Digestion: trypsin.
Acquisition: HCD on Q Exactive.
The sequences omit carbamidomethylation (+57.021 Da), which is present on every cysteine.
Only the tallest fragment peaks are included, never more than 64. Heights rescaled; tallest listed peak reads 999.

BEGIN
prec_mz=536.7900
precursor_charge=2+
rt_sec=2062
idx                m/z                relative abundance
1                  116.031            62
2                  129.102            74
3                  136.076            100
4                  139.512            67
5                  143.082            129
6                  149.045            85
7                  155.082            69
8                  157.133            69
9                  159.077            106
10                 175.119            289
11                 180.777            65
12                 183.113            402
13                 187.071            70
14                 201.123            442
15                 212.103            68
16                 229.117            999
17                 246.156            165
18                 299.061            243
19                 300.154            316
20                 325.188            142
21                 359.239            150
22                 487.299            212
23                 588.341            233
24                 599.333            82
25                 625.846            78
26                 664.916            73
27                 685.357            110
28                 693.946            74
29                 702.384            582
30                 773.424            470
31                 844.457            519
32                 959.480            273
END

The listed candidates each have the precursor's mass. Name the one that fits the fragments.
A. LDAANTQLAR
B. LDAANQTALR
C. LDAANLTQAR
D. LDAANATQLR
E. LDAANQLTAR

A
Matched b and y ions by option: 11 for A, 9 for B, 9 for C, 8 for D and 9 for E.

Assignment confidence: very strong
Ion assignments:
- internal AA, 143.082
- internal DA-CO, 159.077
- y1, 175.119
- internal DA, 187.071
- a2, 201.123
- b2, 229.117
- y2, 246.156
- b3, 300.154
- y3, 359.239
- y4, 487.299
- y5, 588.341
- y6-NH3, 685.357
- y6, 702.384
- y7, 773.424
- y8, 844.457
- y9, 959.480